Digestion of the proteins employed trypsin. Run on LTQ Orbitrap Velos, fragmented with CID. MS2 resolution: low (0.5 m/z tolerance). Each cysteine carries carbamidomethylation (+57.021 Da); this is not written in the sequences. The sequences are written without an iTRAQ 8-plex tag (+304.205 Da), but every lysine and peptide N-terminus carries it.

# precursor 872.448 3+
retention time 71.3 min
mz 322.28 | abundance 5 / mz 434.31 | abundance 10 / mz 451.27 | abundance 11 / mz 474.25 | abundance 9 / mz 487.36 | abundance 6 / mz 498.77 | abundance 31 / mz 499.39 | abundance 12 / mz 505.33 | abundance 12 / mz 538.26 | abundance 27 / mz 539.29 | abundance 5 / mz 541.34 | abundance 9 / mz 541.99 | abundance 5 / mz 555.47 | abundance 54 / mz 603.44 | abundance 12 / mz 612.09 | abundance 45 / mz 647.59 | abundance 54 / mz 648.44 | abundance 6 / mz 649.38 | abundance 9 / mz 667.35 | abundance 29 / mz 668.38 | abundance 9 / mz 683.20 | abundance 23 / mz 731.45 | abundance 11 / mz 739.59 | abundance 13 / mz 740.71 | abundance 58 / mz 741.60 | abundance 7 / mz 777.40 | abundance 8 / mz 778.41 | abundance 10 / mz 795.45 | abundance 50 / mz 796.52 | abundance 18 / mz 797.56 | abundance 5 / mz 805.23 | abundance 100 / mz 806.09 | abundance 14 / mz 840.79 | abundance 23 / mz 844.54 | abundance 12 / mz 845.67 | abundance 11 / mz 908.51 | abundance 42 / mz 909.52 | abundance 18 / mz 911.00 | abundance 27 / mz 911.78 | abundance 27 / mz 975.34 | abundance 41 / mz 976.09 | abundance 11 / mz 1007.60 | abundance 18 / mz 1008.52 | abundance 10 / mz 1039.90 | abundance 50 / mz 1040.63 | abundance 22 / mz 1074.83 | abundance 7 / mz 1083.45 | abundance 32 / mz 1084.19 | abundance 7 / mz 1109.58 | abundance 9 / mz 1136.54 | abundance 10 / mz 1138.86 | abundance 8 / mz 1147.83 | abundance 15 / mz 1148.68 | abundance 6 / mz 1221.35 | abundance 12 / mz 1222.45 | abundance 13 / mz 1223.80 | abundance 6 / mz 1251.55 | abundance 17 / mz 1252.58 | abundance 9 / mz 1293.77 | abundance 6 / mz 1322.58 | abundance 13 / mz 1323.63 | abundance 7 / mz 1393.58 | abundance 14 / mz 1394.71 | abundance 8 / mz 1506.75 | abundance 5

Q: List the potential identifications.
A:
1. SLPHQEILAADEVLQESEM(ox)R (0.99)

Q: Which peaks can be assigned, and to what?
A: 322.28 = y2, 434.31 = b5^2 or y3-17, 451.27 = y3, 487.36 = b2-18, 498.77 = b6^2, 505.33 = b2, 538.26 = y4, 539.29 = y4 M+1, 555.47 = b7^2, 612.09 = b8^2, 647.59 = b9^2, 649.38 = y5-18, 667.35 = y5, 668.38 = y5 M+1, 683.20 = b10^2, 731.45 = b11-18^2, 739.59 = b4, 740.71 = b11^2, 777.40 = y6-18, 778.41 = y6-17, 795.45 = y6, 796.52 = y6 M+1, 805.23 = b12^2, 908.51 = y7, 909.52 = y7 M+1, 911.00 = b14^2, 975.34 = b15^2, 1007.60 = y8, 1008.52 = y8 M+1, 1039.90 = b16^2, 1083.45 = b17^2, 1109.58 = b7, 1136.54 = y9, 1138.86 = b18-18^2, 1147.83 = b18^2, 1221.35 = b19^2, 1251.55 = y10, 1252.58 = y10 M+1, 1293.77 = b9, 1322.58 = y11, 1323.63 = y11 M+1, 1393.58 = y12, 1394.71 = y12 M+1, 1506.75 = y13

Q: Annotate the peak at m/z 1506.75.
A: The ion observed at m/z 1506.75 is y13. It represents the last 13 residues (LAADEVLQESEMR), charge 1+.